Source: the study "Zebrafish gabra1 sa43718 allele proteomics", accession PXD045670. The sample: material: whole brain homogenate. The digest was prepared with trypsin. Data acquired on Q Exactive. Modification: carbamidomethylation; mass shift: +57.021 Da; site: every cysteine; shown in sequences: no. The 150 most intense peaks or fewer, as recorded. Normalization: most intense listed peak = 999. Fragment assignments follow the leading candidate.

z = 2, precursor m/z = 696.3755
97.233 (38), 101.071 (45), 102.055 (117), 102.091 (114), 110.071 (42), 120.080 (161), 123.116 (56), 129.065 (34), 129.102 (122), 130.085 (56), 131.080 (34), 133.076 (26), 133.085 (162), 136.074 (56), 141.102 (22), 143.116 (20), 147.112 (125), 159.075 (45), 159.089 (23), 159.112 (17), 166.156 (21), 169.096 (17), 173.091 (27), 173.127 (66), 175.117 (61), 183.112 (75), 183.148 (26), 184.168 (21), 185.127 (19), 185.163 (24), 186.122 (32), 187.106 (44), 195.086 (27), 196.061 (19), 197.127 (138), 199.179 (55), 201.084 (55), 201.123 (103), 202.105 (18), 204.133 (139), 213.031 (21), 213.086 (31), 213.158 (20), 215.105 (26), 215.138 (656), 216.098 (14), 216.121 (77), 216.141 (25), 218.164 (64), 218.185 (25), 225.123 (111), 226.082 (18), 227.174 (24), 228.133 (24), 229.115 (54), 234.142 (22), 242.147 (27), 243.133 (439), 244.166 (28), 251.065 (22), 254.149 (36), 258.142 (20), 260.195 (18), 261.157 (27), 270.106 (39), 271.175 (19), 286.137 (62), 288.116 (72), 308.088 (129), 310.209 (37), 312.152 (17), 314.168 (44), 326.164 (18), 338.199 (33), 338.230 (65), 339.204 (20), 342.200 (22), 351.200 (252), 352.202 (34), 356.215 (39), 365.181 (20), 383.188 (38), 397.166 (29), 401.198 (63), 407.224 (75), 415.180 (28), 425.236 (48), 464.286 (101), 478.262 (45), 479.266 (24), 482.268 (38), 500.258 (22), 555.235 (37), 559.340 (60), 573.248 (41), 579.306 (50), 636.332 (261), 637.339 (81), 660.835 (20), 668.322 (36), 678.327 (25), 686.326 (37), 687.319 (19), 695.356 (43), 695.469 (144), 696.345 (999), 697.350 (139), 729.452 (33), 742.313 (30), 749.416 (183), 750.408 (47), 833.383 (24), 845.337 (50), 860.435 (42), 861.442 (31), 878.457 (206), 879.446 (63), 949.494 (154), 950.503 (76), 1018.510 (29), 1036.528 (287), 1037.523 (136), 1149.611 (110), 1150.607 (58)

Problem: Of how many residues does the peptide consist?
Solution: The peptide has 13 residues.

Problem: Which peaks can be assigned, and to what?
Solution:
m/z 147.112: y1 +K
m/z 204.133: y2 +G
m/z 351.200: y3 +F
m/z 464.286: y4 +I
m/z 579.306: y5 +D
m/z 636.332: y6 +G
m/z 749.416: y7 +L
m/z 878.457: y8 +E
m/z 949.494: y9 +A
m/z 1036.528: y10 +S
m/z 1149.611: y11 +L
m/z 243.133: b2 +EL
m/z 356.215: b3 +L
m/z 129.102: y1-H2O
m/z 130.085: y1-NH3
m/z 186.122: y2-H2O
m/z 187.106: y2-NH3
m/z 1018.510: y10-H2O
m/z 225.123: b2-H2O
m/z 425.236: b4-H2O
m/z 102.055: a1
m/z 215.138: a2
m/z 131.080: internal-SA-CO
m/z 159.075: internal-SA
m/z 173.091: internal-AE-CO
m/z 173.127: internal-LS-CO
m/z 183.112: internal-LS-H2O
m/z 199.179: internal-LL-CO
m/z 201.084: internal-AE
m/z 201.123: internal-LS
m/z 227.174: internal-LL
m/z 229.115: internal-DI
m/z 261.157: internal-IF
m/z 270.106: internal-SAE-H2O
m/z 286.137: internal-LGD
m/z 288.116: internal-SAE
m/z 314.168: internal-AEL
m/z 401.198: internal-LSAE
m/z 415.180: internal-ELGD
m/z 120.080: Imm-F
m/z 216.141: a2 isotope
m/z 352.202: y3 isotope
m/z 637.339: y6 isotope
m/z 950.503: y9 isotope
m/z 1037.523: y10 isotope
m/z 1150.607: y11 isotope

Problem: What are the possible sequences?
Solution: ELLSAELGDIFGK
Confidence: 99%
Other candidates: none

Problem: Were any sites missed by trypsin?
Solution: Missed sites: 0.

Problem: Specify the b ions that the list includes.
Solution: b2 and b3.

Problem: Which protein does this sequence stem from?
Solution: Protein S100 (icn, Q6XG62), residues 37 to 49.

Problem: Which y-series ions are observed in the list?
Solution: y1, y2, y3, y4, y5, y6, y7, y8, y9, y10 and y11.